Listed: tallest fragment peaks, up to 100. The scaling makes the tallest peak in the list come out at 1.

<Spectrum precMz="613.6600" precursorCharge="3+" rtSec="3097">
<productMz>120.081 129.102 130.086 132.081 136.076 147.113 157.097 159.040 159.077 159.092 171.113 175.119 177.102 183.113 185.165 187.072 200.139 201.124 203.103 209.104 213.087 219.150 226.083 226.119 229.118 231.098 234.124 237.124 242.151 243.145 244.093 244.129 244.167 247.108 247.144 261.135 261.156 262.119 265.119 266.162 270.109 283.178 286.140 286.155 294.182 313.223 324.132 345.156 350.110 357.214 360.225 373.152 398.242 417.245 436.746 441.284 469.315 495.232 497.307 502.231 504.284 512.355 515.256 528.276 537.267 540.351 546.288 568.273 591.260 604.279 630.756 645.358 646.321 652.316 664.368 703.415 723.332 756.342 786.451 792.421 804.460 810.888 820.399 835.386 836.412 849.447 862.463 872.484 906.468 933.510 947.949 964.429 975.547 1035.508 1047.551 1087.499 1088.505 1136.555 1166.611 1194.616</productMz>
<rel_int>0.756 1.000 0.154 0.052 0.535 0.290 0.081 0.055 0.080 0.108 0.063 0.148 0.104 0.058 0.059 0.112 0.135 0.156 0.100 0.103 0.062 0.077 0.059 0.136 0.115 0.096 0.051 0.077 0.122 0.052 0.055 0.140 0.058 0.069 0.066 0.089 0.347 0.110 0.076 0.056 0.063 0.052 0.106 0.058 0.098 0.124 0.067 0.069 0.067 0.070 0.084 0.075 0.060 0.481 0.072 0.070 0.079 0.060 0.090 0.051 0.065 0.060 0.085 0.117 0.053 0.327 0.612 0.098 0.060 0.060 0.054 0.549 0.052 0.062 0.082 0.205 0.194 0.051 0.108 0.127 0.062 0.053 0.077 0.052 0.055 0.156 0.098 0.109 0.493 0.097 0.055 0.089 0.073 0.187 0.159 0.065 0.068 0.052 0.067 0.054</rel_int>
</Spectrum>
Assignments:
* 120.081 = imm. F
* 129.102 = y1-H2O
* 130.086 = y1-NH3
* 136.076 = imm. Y
* 147.113 = y1
* 157.097 = internal GV
* 159.077 = internal EG-CO
* 171.113 = internal LG
* 183.113 = b2-NH3
* 187.072 = internal EG
* 200.139 = b2
* 201.124 = internal VE-CO
* 203.103 = internal TE-CO
* 213.087 = internal TE-H2O
* 219.150 = internal FV-CO
* 226.083 = internal EGG-H2O
* 229.118 = internal VE
* 231.098 = internal TE
* 237.124 = internal YT-CO
* 242.151 = internal LGA
* 243.145 = y2-H2O
* 244.093 = internal EGG
* 244.129 = y2-NH3
* 247.108 = internal YT-H2O
* 247.144 = internal FV
* 261.156 = y2
* 262.119 = internal GGF
* 265.119 = internal YT
* 286.140 = internal VEG
* 313.223 = b3
* 360.225 = y3
* 417.245 = y4
* 441.284 = b5
* 512.355 = a6
* 528.276 = y5-H2O
* 540.351 = b6
* 546.288 = y5
* 645.358 = y6
* 703.415 = b7
* 786.451 = b8-H2O
* 792.421 = y7
* 804.460 = b8
* 849.447 = y8
* 906.468 = y9
* 933.510 = b9
* 1035.508 = y10
* 1047.551 = b11
* 1136.555 = y11
* 1194.616 = b12
Peptide: AKLGAVYTEGGFVEGVNK (0.99)
Mods: none | Intensity explained: 71% | Bonds covered: 15 of 17 | From protein: Bile salt-activated lipase (CEL, P19835) | Location: 21-38 | Taxon: Homo sapiens | Measured neutral mass: 1837.958 Da | Stretches of unproven order: A1-K2, G4-A5

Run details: The biological source of the sample is Homo sapiens. Sample details: clinical group: histologically normal; time: fetal; material: gut; extract: basic reversed-phase peptide fractionation; method: basic reversed-phase fractionation, LTQ Orbitrap Elite; fraction: 08. Fragmented by HCD.